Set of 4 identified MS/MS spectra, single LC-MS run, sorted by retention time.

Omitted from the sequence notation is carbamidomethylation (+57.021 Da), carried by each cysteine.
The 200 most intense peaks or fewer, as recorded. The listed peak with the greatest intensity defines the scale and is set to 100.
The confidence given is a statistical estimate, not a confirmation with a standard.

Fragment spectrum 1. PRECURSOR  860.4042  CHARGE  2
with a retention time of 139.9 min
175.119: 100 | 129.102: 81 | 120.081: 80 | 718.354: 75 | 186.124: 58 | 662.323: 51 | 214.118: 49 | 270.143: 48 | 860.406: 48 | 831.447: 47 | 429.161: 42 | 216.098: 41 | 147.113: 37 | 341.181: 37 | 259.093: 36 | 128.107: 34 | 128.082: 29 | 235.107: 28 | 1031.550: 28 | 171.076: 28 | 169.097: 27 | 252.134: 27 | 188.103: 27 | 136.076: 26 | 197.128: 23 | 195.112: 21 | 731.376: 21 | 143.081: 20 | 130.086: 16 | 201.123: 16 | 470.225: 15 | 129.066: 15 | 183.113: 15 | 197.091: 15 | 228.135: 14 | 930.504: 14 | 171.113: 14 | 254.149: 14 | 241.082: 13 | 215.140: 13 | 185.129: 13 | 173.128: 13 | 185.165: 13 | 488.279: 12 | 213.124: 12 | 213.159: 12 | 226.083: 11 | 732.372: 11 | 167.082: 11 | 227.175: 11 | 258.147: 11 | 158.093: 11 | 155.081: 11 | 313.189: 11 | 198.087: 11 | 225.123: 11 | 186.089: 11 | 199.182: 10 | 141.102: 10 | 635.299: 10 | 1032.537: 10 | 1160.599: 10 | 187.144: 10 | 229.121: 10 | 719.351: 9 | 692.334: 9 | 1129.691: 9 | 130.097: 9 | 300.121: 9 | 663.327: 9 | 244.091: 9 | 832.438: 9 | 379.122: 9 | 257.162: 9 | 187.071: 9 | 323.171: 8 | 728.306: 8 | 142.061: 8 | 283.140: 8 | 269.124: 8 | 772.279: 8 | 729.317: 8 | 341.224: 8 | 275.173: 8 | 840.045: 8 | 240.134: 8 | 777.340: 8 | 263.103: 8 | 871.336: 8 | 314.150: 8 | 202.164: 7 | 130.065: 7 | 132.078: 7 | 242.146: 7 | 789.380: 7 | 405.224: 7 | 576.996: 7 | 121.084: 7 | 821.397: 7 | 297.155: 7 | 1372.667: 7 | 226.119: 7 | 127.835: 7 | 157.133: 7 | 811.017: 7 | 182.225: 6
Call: [Acetyl]-GAEEMETVIPTDVMR (good)
Assigned peaks: 175.119 y1, 718.354 y6, 831.447 y7, 429.161 b4, 1031.550 y9, 171.076 b2, 143.081 a2, 930.504 y8, 158.093 y1-NH3, 1160.599 y10, 719.351 y6 M+1, 300.121 b3, 772.279 b7-H2O, 871.336 b8-H2O, 405.224 y3

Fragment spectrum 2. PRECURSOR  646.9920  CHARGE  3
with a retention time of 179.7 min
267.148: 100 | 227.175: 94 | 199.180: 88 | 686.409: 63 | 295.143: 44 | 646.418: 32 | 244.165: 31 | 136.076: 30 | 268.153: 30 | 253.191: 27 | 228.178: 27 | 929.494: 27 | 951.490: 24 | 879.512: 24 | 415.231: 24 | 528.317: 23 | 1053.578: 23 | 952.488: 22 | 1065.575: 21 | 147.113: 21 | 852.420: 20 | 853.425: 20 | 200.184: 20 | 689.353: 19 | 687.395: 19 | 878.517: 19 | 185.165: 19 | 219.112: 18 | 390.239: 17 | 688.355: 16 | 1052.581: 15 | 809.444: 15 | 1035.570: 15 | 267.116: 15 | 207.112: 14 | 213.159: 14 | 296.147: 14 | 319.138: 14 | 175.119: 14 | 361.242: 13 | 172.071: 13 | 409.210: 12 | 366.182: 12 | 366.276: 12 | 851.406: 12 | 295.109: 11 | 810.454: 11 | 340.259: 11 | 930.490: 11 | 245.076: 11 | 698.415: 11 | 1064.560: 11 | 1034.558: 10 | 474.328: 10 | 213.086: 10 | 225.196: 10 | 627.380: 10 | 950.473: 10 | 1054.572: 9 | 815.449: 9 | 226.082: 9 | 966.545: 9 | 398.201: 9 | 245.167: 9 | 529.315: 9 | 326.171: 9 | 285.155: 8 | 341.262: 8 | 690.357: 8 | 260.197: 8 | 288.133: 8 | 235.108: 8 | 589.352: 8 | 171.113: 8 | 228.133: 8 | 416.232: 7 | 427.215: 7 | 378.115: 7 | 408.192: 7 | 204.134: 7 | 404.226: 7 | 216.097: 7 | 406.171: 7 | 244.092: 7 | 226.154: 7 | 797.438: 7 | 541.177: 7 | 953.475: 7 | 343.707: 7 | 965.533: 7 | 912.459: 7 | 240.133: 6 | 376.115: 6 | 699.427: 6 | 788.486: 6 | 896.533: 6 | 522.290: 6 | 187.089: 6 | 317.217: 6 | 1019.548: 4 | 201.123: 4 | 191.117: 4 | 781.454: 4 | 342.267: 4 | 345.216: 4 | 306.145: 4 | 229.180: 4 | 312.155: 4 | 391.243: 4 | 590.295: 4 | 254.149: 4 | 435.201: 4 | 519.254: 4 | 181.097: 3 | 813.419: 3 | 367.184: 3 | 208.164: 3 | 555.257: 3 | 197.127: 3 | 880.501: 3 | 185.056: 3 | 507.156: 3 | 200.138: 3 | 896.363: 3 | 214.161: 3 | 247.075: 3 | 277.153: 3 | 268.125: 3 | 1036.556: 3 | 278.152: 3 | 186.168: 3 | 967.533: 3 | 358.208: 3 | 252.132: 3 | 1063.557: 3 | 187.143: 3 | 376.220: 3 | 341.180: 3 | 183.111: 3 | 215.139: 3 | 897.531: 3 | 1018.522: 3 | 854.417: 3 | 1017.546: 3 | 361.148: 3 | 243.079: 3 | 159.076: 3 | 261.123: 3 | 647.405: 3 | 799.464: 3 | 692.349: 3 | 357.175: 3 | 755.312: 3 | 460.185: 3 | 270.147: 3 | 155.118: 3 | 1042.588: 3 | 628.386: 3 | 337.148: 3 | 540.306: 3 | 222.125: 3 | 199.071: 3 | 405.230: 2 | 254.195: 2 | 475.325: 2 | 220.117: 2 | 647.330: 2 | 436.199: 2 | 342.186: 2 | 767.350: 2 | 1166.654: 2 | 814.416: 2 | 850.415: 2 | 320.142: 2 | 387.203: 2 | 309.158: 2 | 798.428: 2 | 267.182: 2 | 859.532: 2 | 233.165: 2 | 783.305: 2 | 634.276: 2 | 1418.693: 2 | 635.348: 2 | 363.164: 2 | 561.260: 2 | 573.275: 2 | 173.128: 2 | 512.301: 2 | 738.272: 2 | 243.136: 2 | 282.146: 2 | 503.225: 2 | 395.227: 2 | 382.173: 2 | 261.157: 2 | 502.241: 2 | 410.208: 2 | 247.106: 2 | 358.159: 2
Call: ILYMMDEINEPDLTLK at M+1 (firm)
Assigned peaks: 227.175 b2, 199.180 a2, 686.409 y6, 136.076 imm(Y), 228.178 b2 M+1, 929.494 y8, 147.113 y1, 200.184 a2 M+1, 390.239 b3, 361.242 y3, 930.490 y8 M+1, 474.328 y4, 815.449 y7, 326.171 PDL internal, 260.197 y2, 589.352 y5, 378.115 MMD internal, 408.192 LYM internal, 797.438 y7-H2O, 541.177 YMMD internal, 343.707 y6(2+), 912.459 y8-NH3, 376.115 MDE internal, 229.180 b2 M+2, 391.243 b3 M+1, 507.156 MMDE internal, 357.175 EIN internal, 1042.588 y9, 540.306 PDLTL internal, 767.350 b6, 798.428 y7-NH3, 358.159 DEI internal

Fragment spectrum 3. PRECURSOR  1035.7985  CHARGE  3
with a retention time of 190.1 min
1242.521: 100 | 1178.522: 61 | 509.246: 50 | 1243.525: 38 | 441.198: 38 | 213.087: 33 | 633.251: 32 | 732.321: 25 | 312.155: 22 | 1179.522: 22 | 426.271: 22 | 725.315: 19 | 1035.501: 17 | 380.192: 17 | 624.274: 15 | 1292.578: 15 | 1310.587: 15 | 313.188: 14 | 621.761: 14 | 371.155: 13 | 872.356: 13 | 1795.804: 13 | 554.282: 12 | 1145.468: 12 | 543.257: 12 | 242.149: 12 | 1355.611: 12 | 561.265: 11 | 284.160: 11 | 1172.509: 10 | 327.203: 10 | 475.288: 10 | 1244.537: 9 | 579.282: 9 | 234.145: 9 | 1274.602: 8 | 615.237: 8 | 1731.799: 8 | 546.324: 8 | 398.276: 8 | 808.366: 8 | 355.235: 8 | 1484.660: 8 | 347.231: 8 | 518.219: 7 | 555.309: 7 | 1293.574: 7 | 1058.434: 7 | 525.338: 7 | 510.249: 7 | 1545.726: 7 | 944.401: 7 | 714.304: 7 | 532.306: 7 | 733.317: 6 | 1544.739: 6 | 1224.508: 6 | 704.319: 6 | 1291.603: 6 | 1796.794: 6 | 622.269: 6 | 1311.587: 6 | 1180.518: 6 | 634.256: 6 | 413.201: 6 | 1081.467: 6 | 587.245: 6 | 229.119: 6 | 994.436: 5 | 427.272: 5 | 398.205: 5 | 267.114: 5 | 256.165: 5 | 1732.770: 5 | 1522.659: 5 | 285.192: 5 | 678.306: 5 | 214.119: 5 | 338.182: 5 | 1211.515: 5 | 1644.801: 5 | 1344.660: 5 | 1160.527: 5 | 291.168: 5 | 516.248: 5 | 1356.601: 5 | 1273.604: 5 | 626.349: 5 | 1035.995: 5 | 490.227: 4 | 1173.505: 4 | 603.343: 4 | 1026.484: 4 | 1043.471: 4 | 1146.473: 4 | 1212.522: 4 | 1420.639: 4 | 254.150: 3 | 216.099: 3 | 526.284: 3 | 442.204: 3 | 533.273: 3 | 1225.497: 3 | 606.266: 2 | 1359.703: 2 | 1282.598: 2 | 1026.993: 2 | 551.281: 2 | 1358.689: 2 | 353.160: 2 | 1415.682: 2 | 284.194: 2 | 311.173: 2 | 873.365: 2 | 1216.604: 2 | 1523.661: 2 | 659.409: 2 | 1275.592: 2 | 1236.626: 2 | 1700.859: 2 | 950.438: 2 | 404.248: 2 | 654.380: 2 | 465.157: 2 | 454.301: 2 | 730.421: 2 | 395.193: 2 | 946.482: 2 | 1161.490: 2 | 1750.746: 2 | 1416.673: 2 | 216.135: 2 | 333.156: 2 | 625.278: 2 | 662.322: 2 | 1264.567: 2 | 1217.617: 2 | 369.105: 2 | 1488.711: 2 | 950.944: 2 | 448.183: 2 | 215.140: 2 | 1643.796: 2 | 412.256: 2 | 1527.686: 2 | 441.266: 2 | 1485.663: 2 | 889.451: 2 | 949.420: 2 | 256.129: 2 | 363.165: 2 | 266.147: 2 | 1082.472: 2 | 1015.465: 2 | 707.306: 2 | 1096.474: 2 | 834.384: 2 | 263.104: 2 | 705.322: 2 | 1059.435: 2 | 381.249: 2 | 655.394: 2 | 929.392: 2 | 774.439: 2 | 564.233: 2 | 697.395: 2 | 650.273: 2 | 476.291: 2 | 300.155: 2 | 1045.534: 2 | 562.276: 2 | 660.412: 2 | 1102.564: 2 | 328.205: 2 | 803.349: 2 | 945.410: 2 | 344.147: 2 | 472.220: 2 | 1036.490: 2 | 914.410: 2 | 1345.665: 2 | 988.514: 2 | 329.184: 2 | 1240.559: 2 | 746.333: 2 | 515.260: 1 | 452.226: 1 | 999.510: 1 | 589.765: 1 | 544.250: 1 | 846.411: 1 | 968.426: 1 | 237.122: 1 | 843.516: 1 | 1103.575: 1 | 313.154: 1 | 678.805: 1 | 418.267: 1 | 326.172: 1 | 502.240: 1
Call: AGSYSLPASDFDVPDVELPSWM[Oxidation]TN[Deamidated]GNYR (firm)
Assigned peaks: 1242.521 y10, 1178.522 y10-CH4SO, 509.246 y4, 1243.525 y10 M+1, 441.198 PDVE internal, 633.251 PASDFD internal, 312.155 DVP internal, 1179.522 y10-CH4SO M+1, 725.315 y6, 624.274 y5, 1292.578 b13-H2O, 1310.587 b13, 621.761 y10(2+), 371.155 PASD internal, 872.356 y7, 1795.804 y15, 554.282 PDVEL internal, 1145.468 y9, 1355.611 y11, 561.265 b6-H2O, 1244.537 y10 M+2, 579.282 b6, 1731.799 y15-CH4SO, 1484.660 y12, 1293.574 b13-H2O M+1, 1058.434 y8, 510.249 y4 M+1, 1224.508 y10-H2O, 1291.603 y11-CH4SO, 1796.794 y15 M+1, 1311.587 b13 M+1, 1180.518 y10-CH4SO M+2, 634.256 PASDFD internal M+1, 1081.467 y9-CH4SO, 994.436 y8-CH4SO, 1732.770 b17-H2O, 1522.659 b15, 678.306 y11(2+), 338.182 y2, 1211.515 b12, 1146.473 y9 M+1, 1212.522 b12 M+1, 216.099 b3, 442.204 PDVE internal M+1, 1282.598 a13, 551.281 a6, 873.365 y7 M+1, 1523.661 b15 M+1, 625.278 y5 M+1, 448.183 b5-H2O, 1485.663 y12 M+1, 949.420 b10, 256.129 PAS internal, 363.165 y6(2+), 1082.472 y9-CH4SO M+1, 707.306 y6-H2O, 1096.474 b11, 834.384 b9, 1059.435 y8 M+1, 564.233 y9-H2O(2+), 344.147 DVE internal, 452.226 y3, 589.765 y10-CH4SO(2+), 678.805 y11(2+) M+1

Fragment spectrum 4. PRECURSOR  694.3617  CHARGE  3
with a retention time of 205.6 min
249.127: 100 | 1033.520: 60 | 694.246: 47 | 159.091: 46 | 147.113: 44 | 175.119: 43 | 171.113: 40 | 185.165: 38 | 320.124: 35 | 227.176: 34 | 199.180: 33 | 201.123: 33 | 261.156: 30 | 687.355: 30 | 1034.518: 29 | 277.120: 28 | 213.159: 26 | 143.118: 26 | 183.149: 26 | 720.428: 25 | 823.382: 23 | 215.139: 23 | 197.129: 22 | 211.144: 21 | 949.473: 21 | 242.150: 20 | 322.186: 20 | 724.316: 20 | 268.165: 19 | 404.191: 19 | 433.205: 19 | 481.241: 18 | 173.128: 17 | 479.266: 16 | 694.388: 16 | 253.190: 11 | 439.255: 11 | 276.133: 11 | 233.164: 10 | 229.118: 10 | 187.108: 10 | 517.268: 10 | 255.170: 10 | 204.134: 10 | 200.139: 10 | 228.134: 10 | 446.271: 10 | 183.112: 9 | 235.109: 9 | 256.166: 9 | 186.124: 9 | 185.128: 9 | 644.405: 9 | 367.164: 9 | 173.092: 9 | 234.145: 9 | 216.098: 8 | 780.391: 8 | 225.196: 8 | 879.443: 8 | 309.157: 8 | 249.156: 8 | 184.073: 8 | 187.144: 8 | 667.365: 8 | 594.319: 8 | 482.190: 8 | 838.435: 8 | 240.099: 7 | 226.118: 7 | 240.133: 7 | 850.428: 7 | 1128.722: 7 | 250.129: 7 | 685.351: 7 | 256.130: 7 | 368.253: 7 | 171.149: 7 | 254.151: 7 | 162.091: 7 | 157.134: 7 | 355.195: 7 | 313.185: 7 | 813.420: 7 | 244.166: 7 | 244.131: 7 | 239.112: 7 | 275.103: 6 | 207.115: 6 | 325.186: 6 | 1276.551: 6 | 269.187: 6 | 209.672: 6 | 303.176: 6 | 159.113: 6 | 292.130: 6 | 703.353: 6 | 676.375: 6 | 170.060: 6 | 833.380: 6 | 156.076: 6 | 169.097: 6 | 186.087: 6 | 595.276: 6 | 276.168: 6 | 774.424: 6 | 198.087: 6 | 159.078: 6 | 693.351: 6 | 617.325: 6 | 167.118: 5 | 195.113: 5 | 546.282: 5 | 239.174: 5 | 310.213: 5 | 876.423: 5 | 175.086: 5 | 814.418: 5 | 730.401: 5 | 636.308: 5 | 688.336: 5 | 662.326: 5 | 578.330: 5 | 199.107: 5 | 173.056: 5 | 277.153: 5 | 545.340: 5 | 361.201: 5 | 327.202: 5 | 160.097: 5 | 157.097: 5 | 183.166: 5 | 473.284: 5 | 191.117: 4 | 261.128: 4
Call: DGFLLFQQVPLVEIDGM[Dioxidation]K (good)
Assigned peaks: 1033.520 y9, 147.113 y1, 320.124 b3, 1034.518 y9 M+1, 823.382 y7, 949.473 b8, 724.316 y6, 433.205 b4, 517.268 y9(2+), 367.164 y3, 482.190 y4, 292.130 a3, 595.276 y5, 546.282 b5, 173.056 b2

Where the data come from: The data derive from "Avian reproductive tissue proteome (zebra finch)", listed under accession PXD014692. The sample derives from Taeniopygia guttata. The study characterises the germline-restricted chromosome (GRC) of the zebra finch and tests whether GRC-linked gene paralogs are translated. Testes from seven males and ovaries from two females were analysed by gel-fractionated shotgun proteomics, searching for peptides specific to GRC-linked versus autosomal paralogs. Gonads dounced in RIPA buffer, 150 µg protein run on NuPAGE gel, 4 molecular-weight fractions per sample, in-gel trypsin digestion, StageTip desalting; EASY-nLC 1200 C18 215-min gradient, Q Exactive HF Top20 DDA, MaxQuant LFQ. Sample details: run type: fraction series; extract: RIPA buffer protein extract, SDS-PAGE in-gel tryptic digest. The enzyme used for digestion was trypsin. Fragmentation = HCD.